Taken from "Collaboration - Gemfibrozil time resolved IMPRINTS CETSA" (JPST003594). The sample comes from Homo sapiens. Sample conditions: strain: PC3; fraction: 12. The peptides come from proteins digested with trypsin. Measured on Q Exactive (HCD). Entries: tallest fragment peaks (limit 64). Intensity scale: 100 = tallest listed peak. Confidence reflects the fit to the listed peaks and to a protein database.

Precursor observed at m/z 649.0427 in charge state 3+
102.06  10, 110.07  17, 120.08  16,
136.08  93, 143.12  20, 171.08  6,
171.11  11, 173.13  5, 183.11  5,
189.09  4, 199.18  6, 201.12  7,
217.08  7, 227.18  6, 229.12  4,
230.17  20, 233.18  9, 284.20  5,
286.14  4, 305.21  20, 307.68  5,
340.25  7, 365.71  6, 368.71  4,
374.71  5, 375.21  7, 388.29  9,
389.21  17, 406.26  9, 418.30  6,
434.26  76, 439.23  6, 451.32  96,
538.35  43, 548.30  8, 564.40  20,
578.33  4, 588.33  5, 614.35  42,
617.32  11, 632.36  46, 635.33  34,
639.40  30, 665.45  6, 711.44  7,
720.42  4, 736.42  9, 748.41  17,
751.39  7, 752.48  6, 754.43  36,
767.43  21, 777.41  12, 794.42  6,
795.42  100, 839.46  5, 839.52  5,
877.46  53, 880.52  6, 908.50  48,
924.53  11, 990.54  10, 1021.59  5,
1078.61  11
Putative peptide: (+304.21)-EPTYLLGIDTSK(+304.21)
ID confidence: very strong, 99%
Not ruled out: none
Modified residues: a TMTpro tag on the N-terminus and a TMTpro tag on K12
Precursor mass error: -0.1 ppm
Intensity explained: 70%
Bond coverage: 10 of 11
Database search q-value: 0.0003
Labelled peaks:
102.06,immonium E
136.08,immonium Y
143.12,internal-LG-CO
171.08,internal-TS-H2O
171.11,internal-LG
189.09,internal-TS
199.18,internal-LL-CO
201.12,internal-ID-CO
217.08,internal-DT
227.18,internal-LL
229.12,internal-ID
284.20,internal-LLG
286.14,internal-GID
305.21,cleaved tag
368.71,y4-H2O++
406.26,a1+
434.26,b1+
451.32,y1+
538.35,y2+
614.35,b3-H2O+
632.36,b3+
639.40,y3+
736.42,y4-H2O+
754.43,y4+
767.43,a4+
777.41,b4-H2O+
795.42,b4+
880.52,a5+
908.50,b5+
924.53,y6+
1021.59,b6+
1078.61,b7+